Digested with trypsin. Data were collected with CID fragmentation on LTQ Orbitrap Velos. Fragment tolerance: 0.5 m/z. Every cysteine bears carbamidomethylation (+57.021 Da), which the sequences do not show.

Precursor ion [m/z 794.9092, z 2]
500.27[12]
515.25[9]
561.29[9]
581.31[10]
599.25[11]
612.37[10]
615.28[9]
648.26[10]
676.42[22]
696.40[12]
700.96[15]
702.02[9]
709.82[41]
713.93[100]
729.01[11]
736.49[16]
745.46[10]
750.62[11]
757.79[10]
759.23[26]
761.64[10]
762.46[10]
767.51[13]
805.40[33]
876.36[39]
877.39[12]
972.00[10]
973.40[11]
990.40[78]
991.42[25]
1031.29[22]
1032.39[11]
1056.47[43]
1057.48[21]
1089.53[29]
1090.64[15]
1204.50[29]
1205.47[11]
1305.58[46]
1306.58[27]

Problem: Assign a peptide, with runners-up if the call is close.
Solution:
  VALTDVNAEDEATLK - 99%

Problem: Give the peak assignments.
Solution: 561.29 is y5, 676.42 is y6, 805.40 is y7, 876.36 is y8, 990.40 is y9, 1089.53 is y10, 1204.50 is y11, 1305.58 is y12, 709.82 is y13^2, 745.46 is y14^2, 500.27 is b5, 599.25 is b6, 973.40 is y9-17, 581.31 is b6-18, 696.40 is b7-17, 877.39 is y8 13C, 991.42 is y9 13C, 1090.64 is y10 13C, 1205.47 is y11 13C, 1306.58 is y12 13C

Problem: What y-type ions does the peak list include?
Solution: y5, y6, y7, y8, y9, y10, y11, y12, y13 and y14.

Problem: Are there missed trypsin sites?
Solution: No.

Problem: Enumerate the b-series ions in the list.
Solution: b5 and b6.

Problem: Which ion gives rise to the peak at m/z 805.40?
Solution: m/z: 805.40 | Ion: y7 | Description: the last 7 residues (EDEATLK), charge 1+